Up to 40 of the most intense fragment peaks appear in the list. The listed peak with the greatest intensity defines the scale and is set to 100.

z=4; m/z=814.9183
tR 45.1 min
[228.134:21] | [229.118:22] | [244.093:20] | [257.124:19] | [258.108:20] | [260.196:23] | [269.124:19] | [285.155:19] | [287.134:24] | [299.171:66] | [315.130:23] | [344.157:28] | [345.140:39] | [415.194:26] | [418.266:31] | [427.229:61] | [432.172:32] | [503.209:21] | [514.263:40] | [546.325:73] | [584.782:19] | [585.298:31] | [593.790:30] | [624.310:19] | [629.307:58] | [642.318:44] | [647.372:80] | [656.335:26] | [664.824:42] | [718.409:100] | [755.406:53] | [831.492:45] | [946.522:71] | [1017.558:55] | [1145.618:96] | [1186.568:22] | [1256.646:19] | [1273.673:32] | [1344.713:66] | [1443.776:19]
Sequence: VAQGASQLSTGADAAAAGSAQVAQGAADLATGAGTLK [almost certain, 99%]
Precursor error: +3.4 ppm
Species: Roseburia intestinalis
Observed mass: 3255.644 Da
Order not fixed by the main ion series: V1-Q3, G4-A5, S9-D13, A14-Q21, G25-A26, G32-A33, G34-T35, L36-K37
Fragment annotation:
228.134 int QV
229.118 int DL
244.093 int GAD
257.124 int AQG
258.108 int ADA
260.196 y2+
269.124 int ASQ-H2O
285.155 int AAAA
287.134 int ASQ
299.171 b3+
315.130 int GADA
344.157 int QGAS
345.140 int TGAD
418.266 y4+
427.229 b5+
514.263 b6+
546.325 y6+
624.310 b7-H2O+
642.318 b7+
647.372 y7+
718.409 y8+
755.406 b8+
831.492 y9+
946.522 y10+
1017.558 y11+
1145.618 y13+
1186.568 b13+
1256.646 y14-NH3+
1273.673 y14+
1344.713 y15+
1443.776 y16+

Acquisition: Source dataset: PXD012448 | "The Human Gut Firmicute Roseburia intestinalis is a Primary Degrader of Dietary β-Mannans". The sample material stems from Roseburia intestinalis L1-82. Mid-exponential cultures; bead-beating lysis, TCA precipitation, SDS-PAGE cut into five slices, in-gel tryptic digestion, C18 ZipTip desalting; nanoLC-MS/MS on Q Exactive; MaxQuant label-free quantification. Recorded for this sample: strain: L1-82; genome: PRJNA30005; medium: YCFA with 0.5% acetylated galactoglucomannan; time: mid-exponential phase. The protease here was trypsin. Setup: Q Exactive, HCD.